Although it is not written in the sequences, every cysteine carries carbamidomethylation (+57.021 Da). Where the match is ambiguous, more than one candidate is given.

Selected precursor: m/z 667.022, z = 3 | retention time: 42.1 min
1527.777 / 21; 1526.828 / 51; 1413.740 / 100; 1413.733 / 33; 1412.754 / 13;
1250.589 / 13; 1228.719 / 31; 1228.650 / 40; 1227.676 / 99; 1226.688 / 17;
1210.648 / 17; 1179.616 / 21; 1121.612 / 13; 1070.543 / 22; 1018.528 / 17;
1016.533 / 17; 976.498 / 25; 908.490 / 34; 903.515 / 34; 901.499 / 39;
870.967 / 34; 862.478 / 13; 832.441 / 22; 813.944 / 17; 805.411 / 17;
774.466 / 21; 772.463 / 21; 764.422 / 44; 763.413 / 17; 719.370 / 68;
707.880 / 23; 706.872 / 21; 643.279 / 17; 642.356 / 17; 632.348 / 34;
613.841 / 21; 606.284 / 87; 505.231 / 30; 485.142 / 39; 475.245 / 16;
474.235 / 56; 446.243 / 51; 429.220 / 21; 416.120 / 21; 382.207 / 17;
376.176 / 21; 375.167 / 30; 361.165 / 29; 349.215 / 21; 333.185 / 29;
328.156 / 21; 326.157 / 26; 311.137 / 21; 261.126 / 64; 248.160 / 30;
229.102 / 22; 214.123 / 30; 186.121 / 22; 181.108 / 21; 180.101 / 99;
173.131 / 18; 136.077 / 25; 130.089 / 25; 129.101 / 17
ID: IM[Oxidation]NVIGEPIDERGPITTK - high
Modified residues: oxidation on M2; Elemental formula: C86H147N23O29S; Calculated mass: 1998.0456 Da; Explained intensity: 23%; Bonds covered: 10 of 17; Observed mass: 1998.044 Da; Residues whose order the peaks leave open: I1-M2, G6-E7, P8-I9, R12-I15, T17-K18
Matched peaks: 129.101 -> y1-H2O | 130.089 -> y1-NH3 | 248.160 -> y2 | 261.126 -> b2 | 349.215 -> y3 | 375.167 -> b3 | 446.243 -> a4 | 474.235 -> b4 | 613.841 -> y11^2 | 706.872 -> y13^2 | 763.413 -> y14^2 | 772.463 -> y7 | 901.499 -> y8 | 1016.533 -> y9 | 1226.688 -> y11 | 1412.754 -> y13

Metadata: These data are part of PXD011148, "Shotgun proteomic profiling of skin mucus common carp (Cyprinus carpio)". The analysed material came from Cyprinus carpio. Conditions of this sample: material: skin mucus; treatment: Ichthyophthirius multifiliis exposure by cohabitation; time: 1 day post-exposure; group: exposed 1 day. Enzyme: trypsin. Measured on TripleTOF 5600.